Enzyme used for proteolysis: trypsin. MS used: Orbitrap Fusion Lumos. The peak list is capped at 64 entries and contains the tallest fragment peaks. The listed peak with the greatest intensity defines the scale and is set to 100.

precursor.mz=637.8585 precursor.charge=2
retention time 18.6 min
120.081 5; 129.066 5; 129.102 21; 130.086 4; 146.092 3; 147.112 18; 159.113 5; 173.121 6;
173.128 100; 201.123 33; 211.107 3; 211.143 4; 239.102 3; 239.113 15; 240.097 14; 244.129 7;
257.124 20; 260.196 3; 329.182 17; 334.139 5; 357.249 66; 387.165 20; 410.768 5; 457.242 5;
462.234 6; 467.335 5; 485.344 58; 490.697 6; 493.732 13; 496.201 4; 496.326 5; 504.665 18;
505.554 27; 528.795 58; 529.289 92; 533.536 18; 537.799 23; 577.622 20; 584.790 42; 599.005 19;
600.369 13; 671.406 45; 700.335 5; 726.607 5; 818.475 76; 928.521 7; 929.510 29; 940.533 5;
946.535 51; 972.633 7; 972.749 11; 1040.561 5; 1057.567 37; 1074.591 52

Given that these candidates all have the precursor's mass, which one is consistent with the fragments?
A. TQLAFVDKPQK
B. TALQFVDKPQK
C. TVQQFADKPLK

C
The b and y ion matches total 1 for A, 1 for B and 13 for C.

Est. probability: 0.99
Ions assigned: y1 at 147.112, y2 at 260.196, y3 at 357.249, y4 at 485.344, y5 at 600.369, y6 at 671.406, y7 at 818.475, y8 at 946.535, y9 at 1074.591, y9 2+ at 537.799, b2 at 201.123, b3 at 329.182, b4 at 457.242, y1-H2O at 129.102, y1-NH3 at 130.086, y4-H2O at 467.335, y8-H2O at 928.521, y8-NH3 at 929.510, y9-NH3 at 1057.567, y9-H2O 2+ at 528.795, y9-NH3 2+ at 529.289, a2 at 173.128, int. PL at 211.143, int. DK at 244.129, int. QQ at 257.124, int. FAD at 334.139, int. FADK at 462.234, imm(F) at 120.081